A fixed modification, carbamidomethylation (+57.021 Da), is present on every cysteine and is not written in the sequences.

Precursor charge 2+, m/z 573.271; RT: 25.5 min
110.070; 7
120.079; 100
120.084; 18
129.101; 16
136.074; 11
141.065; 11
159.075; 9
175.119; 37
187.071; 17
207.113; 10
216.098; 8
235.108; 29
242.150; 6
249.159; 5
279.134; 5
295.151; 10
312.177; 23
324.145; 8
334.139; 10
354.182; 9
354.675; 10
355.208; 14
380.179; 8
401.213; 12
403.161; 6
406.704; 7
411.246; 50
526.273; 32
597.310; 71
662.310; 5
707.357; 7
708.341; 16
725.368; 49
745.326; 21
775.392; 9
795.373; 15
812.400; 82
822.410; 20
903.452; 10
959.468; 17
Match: ADFSQADVHR
ID confidence: 0.99
Modifications: none
Formula: C48H72N16O17
Monoisotopic mass: 1144.5261 Da
Bond coverage: 8 of 9
Organism: Homo sapiens
Order not shown by the fragments: A1-D2
Peak assignments:
120.079 Imm-F
812.400 y7
597.310 y5
411.246 y3
725.368 y6
175.119 y1
526.273 y4
235.108 internal-FS
312.177 y2
187.071 b2
959.468 y8
708.341 y6-NH3
795.373 y7-NH3
295.151 y2-NH3
207.113 internal-FS-CO
334.139 b3
354.675 y6-NH3^2+
354.182 y6-H2O^2+
159.075 a2
216.098 internal-SQ
110.070 Imm-H
707.357 y6-H2O
406.704 y7^2+
403.161 b4-H2O

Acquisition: This one is from Homo sapiens. The sample: clinical group: histologically normal; time: adult; material: B cells; extract: basic reversed-phase peptide fractionation; method: basic reversed-phase fractionation, LTQ Orbitrap Elite; fraction: 18. Cleaved with trypsin. Note that fragmentation was by HCD.